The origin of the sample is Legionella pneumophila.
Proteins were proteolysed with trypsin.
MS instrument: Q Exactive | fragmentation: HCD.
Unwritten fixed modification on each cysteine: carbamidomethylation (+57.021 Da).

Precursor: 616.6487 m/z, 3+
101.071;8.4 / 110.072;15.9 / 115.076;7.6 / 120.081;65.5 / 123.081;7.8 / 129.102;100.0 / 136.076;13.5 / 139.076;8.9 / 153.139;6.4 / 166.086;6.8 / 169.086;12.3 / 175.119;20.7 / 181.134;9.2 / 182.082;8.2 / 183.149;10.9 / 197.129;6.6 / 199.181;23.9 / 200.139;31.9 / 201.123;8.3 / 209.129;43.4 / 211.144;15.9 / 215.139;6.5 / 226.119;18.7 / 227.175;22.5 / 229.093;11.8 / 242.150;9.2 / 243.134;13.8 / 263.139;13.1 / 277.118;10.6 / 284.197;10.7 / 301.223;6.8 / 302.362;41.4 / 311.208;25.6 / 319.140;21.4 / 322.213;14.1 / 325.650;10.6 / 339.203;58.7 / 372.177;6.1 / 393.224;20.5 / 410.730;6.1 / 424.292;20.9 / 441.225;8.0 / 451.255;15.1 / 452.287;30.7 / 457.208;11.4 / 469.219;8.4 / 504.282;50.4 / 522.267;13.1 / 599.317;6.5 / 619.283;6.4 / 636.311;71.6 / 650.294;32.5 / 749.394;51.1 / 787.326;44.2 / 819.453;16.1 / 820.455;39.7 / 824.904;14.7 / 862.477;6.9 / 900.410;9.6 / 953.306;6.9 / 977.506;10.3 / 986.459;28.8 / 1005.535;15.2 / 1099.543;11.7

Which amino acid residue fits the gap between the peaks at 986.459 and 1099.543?
It works out to 113.084, which fits leucine or isoleucine (L/I) (residue mass 113.084).

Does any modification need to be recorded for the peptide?
No modification to report.

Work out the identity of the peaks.
101.071 = imm(Q) | 120.081 = imm(F) | 175.119 = y1+ | 200.139 = b2+ | 393.224 = y3+ | 457.208 = internal PPFD | 522.267 = y4+ | 619.283 = y5-NH3+ | 636.311 = y5+ | 749.394 = y6+ | 824.904 = y14++ | 862.477 = y7+ | 977.506 = y8+ | 986.459 = b9+ | 1099.543 = b10+

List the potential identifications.
AKPPFDSQDIINEFAR, probability 99%

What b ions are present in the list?
b2, b9 and b10.

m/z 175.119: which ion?
mz=175.119; ion=y1+; description=the last residue (R), charge 1+

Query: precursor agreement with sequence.
The m/z should be 616.6477 in theory, so the error is +1.6 ppm.